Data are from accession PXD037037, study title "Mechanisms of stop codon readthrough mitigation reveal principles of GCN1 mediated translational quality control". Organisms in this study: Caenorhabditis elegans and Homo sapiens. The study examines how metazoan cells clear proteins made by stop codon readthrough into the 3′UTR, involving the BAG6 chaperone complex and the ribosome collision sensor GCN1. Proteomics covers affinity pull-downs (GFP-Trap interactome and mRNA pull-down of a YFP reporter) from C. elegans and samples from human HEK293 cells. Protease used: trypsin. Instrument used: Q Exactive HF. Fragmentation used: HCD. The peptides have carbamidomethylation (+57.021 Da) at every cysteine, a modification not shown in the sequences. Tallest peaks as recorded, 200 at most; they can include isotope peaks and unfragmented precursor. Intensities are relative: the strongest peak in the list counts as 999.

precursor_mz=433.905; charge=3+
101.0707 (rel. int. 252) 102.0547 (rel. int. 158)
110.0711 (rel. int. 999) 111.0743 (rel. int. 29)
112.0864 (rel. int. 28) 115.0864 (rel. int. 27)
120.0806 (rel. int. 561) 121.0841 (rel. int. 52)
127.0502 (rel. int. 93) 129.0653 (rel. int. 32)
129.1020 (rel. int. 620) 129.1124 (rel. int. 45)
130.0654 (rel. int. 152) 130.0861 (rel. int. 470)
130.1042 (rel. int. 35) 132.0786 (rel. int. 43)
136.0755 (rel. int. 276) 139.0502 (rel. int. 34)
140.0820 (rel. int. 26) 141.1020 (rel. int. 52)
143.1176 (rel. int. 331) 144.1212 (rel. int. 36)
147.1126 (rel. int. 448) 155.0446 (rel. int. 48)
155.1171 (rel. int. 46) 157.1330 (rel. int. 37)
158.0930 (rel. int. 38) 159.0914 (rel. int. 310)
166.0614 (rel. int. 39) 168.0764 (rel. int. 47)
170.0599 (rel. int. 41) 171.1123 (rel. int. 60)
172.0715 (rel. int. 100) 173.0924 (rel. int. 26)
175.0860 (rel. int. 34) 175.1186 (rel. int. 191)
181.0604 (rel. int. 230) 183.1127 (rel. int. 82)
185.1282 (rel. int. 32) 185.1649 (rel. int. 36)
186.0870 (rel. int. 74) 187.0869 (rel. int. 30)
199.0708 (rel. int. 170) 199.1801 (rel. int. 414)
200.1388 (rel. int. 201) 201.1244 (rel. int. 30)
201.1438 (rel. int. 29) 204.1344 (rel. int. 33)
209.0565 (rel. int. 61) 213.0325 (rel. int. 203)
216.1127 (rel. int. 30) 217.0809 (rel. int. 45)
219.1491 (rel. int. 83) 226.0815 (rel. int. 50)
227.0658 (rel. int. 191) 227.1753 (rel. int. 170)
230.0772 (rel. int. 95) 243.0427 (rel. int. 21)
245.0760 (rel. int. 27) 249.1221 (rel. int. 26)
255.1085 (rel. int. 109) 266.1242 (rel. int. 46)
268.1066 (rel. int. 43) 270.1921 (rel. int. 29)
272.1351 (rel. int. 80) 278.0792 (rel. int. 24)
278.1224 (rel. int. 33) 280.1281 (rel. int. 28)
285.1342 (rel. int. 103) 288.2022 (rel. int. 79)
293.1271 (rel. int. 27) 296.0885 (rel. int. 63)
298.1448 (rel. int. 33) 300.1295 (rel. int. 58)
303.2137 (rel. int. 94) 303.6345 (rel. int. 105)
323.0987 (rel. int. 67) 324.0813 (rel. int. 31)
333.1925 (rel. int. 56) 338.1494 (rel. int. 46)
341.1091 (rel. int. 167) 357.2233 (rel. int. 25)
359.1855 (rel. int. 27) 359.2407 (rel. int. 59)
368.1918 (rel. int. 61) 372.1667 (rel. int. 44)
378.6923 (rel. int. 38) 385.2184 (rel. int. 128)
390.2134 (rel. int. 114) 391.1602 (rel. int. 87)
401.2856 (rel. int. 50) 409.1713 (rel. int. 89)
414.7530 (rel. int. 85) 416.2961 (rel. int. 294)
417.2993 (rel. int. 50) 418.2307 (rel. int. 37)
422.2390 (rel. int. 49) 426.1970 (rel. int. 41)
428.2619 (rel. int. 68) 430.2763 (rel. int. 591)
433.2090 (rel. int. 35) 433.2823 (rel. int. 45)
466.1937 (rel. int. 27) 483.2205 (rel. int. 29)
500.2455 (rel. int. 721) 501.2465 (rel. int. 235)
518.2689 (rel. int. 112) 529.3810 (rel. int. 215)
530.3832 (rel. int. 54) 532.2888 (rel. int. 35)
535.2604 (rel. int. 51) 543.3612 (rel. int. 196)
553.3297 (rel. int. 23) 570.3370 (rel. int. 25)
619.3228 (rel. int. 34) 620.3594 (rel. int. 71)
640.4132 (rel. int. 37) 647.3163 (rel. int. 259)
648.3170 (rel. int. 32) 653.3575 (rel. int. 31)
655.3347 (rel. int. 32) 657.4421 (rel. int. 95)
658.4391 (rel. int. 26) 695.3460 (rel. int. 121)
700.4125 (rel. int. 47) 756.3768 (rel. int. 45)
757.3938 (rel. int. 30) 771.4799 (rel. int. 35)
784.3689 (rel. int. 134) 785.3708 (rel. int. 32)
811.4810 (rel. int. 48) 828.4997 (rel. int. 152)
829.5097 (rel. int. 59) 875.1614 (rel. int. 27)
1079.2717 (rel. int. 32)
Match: EDNIGNQLLRK - confident
Formula: C54H94N18O19; Monoisotopic mass: 1298.6943 Da; Bonds covered: 8 of 10; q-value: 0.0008; Species: Homo sapiens; Residues the ladder does not order: E1-D2, N3-I4
Explained peaks:
  129.10 y1-H2O
  130.09 y1-NH3
  147.11 y1
  416.30 y3
  101.07 immonium Q
  529.38 y4
  200.14 y3-NH3²⁺
  227.07 b2-H2O
  341.11 b3-H2O
  102.05 a1
  828.50 y7
  657.44 y5
  303.21 y2
  414.75 y7²⁺
  829.51 y7 isotope
  300.13 int. GNQ
  530.38 y4 isotope
  417.30 y3 isotope
  811.48 y7-NH3
  129.11 immonium R
  217.08 a2
  640.41 y5-NH3
  771.48 y6
  112.09 immonium R-NH3
  245.08 b2
Apparently also in the isolation window: DRLDFHQGWK [z=3] - b2 272.14, y2 333.19, b3 385.22, y3 390.21, b4 500.25, y4 518.27, b5 647.32, b6 784.37